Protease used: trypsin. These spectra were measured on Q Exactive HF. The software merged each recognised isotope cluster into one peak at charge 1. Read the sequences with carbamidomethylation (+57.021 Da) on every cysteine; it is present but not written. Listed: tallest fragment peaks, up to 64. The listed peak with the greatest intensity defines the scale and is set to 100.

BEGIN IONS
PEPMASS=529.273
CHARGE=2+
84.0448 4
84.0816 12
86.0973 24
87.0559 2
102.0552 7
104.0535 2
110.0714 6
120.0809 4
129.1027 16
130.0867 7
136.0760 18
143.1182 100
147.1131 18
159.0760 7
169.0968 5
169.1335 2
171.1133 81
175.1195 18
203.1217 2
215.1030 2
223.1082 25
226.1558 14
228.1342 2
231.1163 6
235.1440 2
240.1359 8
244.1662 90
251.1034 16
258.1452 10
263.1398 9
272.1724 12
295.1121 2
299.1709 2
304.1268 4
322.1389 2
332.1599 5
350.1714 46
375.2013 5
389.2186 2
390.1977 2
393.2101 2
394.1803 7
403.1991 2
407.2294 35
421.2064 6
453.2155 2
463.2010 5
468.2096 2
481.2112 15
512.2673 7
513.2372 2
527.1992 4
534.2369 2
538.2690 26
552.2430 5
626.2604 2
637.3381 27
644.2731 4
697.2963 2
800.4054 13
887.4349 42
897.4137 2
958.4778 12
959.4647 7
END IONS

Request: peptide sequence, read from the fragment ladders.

Precursor at m/z 529.273 and 2+, hence neutral mass 1056.531 Da.

The y series goes from the C-terminus, and its starting value is water plus a proton (19.018):
y1 147.1131: +128.0953 = K
y2 244.1662: +97.0531 = P
y3 407.2294: +163.0632 = Y
y4 538.2690: +131.0396 = M
y5 637.3381: +99.0691 = V
y6 800.4054: +163.0673 = Y
y7 887.4349: +87.0295 = S
y8 958.4778: +71.0429 = A
Gap from the last y ion to MH+: 99.06 = V

b-ion ladder, read starting at the N-terminus, from a single proton (1.007):
b2 171.1133: +170.1060 = possibly A + V, or G + L/I
b3 258.1452: +87.0319 = S
b4 421.2064: +163.0612 = Y

Spectrum assigned to VASYVMYPK (calc. 1056.531 Da).

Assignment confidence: 99%
Assignments:
84.0816	immonium K-NH3
104.0535	immonium M
129.1027	y1-H2O
130.0867	y1-NH3
136.0760	immonium Y
143.1182	a2
147.1131	y1
159.0760	int(AS)
171.1133	b2
203.1217	int(VM-CO)
223.1082	int(SY-CO)
226.1558	y2-H2O
231.1163	int(VM)
235.1440	int(YV-CO)
240.1359	b3-H2O
244.1662	y2
251.1034	int(SY)
258.1452	b3
263.1398	int(YV)
295.1121	int(MY)
322.1389	int(ASY)
332.1599	int(SYV-H2O)
350.1714	int(SYV)
389.2186	y3-H2O
394.1803	int(YVM)
403.1991	b4-H2O
407.2294	y3
421.2064	b4
481.2112	int(SYVM)
538.2690	y4
637.3381	y5
800.4054	y6
887.4349	y7
958.4778	y8